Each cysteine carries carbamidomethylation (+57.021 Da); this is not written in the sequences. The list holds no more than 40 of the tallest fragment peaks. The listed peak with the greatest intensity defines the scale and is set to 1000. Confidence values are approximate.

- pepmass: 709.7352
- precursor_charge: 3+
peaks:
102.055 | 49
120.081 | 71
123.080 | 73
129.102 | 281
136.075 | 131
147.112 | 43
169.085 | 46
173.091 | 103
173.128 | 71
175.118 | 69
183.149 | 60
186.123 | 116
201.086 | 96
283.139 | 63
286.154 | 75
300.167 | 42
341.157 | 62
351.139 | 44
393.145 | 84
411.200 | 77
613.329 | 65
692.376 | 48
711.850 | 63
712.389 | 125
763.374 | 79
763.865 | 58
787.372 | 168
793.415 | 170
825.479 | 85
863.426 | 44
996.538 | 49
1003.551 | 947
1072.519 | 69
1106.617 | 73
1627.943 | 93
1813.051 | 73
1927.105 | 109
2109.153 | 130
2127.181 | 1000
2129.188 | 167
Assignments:
2127.181 parent
1003.551 y(8)
793.415 y(6)
712.389 b(7)
186.123 int. GK
1927.105 y(17)
173.091 a(2)
201.086 b(2)
1627.943 y(14)
825.479 b(8)
286.154 y(2)-H2O
1813.051 y(16)
1106.617 b(11)-H2O
120.081 F immonium
175.118 y(1)
613.329 b(6)
996.538 b(10)
102.055 E immonium
692.376 y(5)
300.167 int. NGK
Assignment: AENGKLVINGKPITIFQER (confidence 0.99)
Theoretical neutral mass: 2126.1848 Da
Precursor error: -0.5 ppm
Cleavages seen: 11 of 18
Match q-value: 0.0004
Precursor neutral mass: 2126.184 Da
Order not shown by the fragments: A1-E2, G4-K5, N9-G10, P12-I13, I15-E18

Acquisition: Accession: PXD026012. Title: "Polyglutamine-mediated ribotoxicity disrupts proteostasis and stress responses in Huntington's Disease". Species in the dataset: Homo sapiens and Mus musculus. Sample details: method: HCD, Orbitrap MS/MS peak list (MaxQuant). The peptides result from digestion with trypsin. Processing: isotope clusters collapsed and converted to charge 1; other peaks left as measured.